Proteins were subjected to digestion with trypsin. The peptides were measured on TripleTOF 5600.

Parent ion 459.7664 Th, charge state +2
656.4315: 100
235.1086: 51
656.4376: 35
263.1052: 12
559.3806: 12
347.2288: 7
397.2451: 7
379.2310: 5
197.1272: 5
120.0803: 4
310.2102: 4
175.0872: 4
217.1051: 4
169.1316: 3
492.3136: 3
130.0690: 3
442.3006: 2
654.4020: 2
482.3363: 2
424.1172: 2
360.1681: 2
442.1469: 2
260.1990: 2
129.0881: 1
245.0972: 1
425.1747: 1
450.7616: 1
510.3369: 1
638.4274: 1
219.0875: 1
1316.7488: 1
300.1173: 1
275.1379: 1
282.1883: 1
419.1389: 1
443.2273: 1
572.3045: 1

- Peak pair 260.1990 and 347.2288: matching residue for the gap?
  The match is serine (S): gap 87.0298, residue mass 87.0320.

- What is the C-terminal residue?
  K, that is, lysine.

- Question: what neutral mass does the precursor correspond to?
  917.518 Da, from (m/z − 1.00728) × 2.

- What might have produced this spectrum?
  DFPVLSLK, good

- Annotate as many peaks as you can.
  y2+ at 260.1990, y3+ at 347.2288, y5+ at 559.3806, y6+ at 656.4315, b2+ at 263.1052, b5+ at 572.3045, y4-H2O+ at 442.3006, y6-H2O+ at 638.4274, a2+ at 235.1086, parent-H2O++ at 450.7616, internal PV-CO at 169.1316, internal PV at 197.1272, internal PVL at 310.2102, internal PVLS at 397.2451, imm(F) at 120.0803

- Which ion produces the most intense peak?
  The m/z 656.4315 peak is y6+, meaning the last 6 residues (PVLSLK), charge 1+.

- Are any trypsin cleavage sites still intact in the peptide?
  None were missed.

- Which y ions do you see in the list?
  y2, y3, y5 and y6.